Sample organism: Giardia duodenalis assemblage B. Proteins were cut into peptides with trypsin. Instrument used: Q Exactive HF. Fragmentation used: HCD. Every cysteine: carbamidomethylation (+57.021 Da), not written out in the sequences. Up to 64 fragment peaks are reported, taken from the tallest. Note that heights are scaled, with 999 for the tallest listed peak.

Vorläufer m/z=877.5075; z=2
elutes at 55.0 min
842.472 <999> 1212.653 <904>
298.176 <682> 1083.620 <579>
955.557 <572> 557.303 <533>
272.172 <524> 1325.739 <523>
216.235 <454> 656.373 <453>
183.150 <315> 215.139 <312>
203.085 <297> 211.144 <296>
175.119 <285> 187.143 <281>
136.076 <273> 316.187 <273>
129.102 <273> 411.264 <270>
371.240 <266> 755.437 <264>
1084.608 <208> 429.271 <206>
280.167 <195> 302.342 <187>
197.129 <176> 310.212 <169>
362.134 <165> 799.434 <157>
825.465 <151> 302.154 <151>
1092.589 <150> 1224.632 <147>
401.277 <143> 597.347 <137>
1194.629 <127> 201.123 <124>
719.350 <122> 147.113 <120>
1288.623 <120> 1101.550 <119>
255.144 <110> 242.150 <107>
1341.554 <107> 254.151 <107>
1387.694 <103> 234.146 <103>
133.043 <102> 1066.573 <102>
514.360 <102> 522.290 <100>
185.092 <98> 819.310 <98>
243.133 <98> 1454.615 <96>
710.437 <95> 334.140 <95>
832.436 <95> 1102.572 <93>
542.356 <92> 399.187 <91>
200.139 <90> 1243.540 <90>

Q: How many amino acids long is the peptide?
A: Number of residues: 16.

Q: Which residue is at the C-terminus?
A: R = arginine.

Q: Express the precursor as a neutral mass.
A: It comes to 1753.000 Da, via (m/z − 1.00728) × 2.

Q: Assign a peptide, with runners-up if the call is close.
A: LTTLLEQLSVVGEVPR
Probability: 99%

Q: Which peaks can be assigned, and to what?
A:
175.12: y1
187.14: a2
197.13: b2-H2O
201.12: internal LS
215.14: b2
242.15: internal QL
243.13: internal LE
255.14: y2-NH3
272.17: y2
298.18: b3-H2O
316.19: b3
371.24: y3
401.28: a4
411.26: b4-H2O
429.27: b4
514.36: a5
542.36: b5
557.30: y5
656.37: y6
755.44: y7
842.47: y8
955.56: y9
1083.62: y10
1212.65: y11
1325.74: y12